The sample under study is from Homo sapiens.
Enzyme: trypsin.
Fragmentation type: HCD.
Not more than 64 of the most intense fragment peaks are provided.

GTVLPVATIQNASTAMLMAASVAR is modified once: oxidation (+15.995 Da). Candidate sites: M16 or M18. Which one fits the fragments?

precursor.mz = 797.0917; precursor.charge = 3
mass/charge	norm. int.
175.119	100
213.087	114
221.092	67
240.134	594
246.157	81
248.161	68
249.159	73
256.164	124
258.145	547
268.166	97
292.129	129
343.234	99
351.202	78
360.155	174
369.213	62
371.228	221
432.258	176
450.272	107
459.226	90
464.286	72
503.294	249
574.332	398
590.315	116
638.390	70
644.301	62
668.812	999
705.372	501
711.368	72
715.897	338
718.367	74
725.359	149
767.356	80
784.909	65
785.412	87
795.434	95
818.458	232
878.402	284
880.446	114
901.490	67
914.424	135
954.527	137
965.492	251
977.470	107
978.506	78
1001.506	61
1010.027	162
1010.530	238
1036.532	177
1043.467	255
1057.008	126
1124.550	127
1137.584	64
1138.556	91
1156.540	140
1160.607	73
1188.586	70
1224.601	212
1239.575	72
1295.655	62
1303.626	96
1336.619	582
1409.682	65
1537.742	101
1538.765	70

The modification is assigned to M16: GTVLPVATIQNASTAM(ox)LMAASVAR. y7 at 705.372 and y8 at 818.458 can be matched with the modification on M16, but not with it on M18.

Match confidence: 99%
Peaks accounted for:
ion	m/z
b3-H2O	240.134
b3	258.145
y7	705.372
y6	574.332
y9	965.492
y5	503.294
y20++ iso1	1010.530
y8	818.458
b4	371.228
y12	1224.601
y10	1036.532
y4	432.258
y20++	1010.027
b5-H2O	450.272
y15	1537.742
y1	175.119
a4	343.234
internal-PVA	268.166
y2	246.157
y12-CH4SO	1160.607
b7	638.390
y9-CH4SO	901.490
y14	1409.682
y11	1137.584
internal-PVAT	369.213
y13	1295.655
y20-NH3++	1001.506